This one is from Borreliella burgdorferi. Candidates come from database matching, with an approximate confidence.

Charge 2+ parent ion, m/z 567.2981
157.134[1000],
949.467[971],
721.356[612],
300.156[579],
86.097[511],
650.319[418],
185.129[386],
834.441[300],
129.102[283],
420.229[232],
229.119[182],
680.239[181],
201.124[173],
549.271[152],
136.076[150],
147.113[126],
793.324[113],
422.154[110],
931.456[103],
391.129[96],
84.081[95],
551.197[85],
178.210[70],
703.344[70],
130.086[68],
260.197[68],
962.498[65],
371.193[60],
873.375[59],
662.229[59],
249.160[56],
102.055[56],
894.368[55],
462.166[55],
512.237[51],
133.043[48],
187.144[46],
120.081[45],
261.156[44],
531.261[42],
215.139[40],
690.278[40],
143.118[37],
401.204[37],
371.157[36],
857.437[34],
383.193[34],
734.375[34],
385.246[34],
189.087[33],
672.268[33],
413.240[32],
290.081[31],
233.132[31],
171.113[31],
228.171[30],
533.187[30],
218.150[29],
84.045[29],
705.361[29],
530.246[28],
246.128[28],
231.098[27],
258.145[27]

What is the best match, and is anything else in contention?
* AIDLATEC(cam)IK | 99%

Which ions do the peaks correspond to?
imm E-H2O (84.045); imm K-NH3 (84.081); imm L/I (86.097); imm E (102.055); y1-H2O+ (129.102); y1-NH3+ (130.086); imm C(cam) (133.043); y1+ (147.113); a2+ (157.134); b2+ (185.129); internal ID-CO (201.124); internal ID (229.119); internal TE (231.098); y2+ (260.197); internal EC(cam) (290.081); b3+ (300.156); a4+ (385.246); internal TEC(cam) (391.129); internal DLAT (401.204); b4+ (413.240); y3+ (420.229); internal ATEC(cam) (462.166); y4-H2O+ (531.261); y4+ (549.271); y5+ (650.319); y6-H2O+ (703.344); y6+ (721.356); y7+ (834.441); y8-H2O+ (931.456); y8+ (949.467)

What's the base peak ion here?
That's a2+ at m/z 157.134, in other words the first 2 residues (AI), charge 1+, minus CO.

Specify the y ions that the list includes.
y1, y2, y3, y4, y5, y6, y7 and y8.

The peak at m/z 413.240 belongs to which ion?
The signal at m/z 413.240 is annotated b4+: the first 4 residues (AIDL), charge 1+.